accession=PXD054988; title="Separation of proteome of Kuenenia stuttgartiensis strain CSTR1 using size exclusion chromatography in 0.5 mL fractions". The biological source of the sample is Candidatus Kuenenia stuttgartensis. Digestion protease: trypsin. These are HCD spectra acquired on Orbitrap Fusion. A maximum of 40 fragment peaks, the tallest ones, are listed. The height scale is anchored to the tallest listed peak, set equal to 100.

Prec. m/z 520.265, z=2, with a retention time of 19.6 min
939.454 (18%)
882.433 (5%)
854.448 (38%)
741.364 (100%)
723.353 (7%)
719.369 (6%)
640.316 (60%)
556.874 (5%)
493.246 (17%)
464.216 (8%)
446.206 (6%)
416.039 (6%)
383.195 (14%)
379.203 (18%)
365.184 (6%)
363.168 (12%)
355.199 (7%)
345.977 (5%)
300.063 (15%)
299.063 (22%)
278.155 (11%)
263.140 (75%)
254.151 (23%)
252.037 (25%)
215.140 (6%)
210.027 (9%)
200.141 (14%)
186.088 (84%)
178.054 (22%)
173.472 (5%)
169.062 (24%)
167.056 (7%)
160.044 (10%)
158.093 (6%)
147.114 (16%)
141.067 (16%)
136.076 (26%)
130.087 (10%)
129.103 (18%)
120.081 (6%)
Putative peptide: ANITFNTMK (confidence 0.99)
Modified residues: none | Elemental formula: C45H74N12O14S | Theoretical neutral mass: 1038.5168 Da | Matched intensity: 58% | Bond coverage: 7 of 8 | Source protein: Homoserine dehydrogenase (hom, Q1Q4Z4) | Position in protein: 323-331 | Species: Kuenenia stuttgartiensis
What each peak is:
* 120.081 = Imm-F
* 129.103 = y1-H2O
* 130.087 = y1-NH3
* 147.114 = y1
* 158.093 = a2
* 169.062 = b2-NH3
* 186.088 = b2
* 215.140 = internal IT
* 278.155 = y2
* 363.168 = internal TFN
* 379.203 = y3
* 383.195 = b4-NH3
* 464.216 = internal TFNT
* 493.246 = y4
* 640.316 = y5
* 723.353 = y6-H2O
* 741.364 = y6
* 854.448 = y7